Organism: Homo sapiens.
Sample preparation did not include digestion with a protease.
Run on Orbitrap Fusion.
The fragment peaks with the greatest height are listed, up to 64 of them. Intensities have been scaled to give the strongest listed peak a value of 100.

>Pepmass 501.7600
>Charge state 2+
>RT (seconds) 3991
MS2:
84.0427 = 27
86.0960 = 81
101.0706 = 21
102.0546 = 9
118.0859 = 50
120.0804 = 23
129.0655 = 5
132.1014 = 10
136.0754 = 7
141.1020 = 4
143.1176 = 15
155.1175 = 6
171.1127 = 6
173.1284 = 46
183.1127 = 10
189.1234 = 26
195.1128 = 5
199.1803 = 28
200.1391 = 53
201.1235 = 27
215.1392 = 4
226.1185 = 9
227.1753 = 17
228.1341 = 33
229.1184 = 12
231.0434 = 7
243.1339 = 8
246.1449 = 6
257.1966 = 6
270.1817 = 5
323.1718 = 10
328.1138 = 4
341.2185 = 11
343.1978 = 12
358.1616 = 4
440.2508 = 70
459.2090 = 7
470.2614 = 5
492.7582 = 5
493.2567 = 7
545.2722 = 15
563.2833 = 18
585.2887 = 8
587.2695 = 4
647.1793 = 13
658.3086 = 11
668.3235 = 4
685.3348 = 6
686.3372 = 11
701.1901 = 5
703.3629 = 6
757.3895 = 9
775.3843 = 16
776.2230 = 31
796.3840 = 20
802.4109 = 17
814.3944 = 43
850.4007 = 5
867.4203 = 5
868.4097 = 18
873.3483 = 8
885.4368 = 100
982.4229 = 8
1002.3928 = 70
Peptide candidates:
* NILEDTQAV: 0.99
Precursor error: +2.5 ppm
Intensity explained: 51%
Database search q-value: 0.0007
Protein: WD repeat-containing protein 47 (WDR47, O94967)
Position in protein: 601-609
Taxon: Homo sapiens
Measured neutral mass: 1001.505 Da
Matched peaks:
* 118.0859 = y1
* 189.1234 = y2
* 775.3843 = y7
* 228.1341 = b2
* 341.2185 = b3
* 470.2614 = b4
* 585.2887 = b5
* 686.3372 = b6
* 814.3944 = b7
* 885.4368 = b8
* 171.1127 = y2-H2O
* 668.3235 = b6-H2O
* 796.3840 = b7-H2O
* 867.4203 = b8-H2O
* 868.4097 = b8-NH3
* 200.1391 = a2
* 492.7582 = precursor-H2O^2
* 199.1803 = internal IL-CO
* 215.1392 = internal LE-CO
* 227.1753 = internal IL
* 243.1339 = internal LE
* 358.1616 = internal LED
* 459.2090 = internal LEDT
* 86.0960 = immonium L/I
* 101.0706 = immonium Q
* 102.0546 = immonium E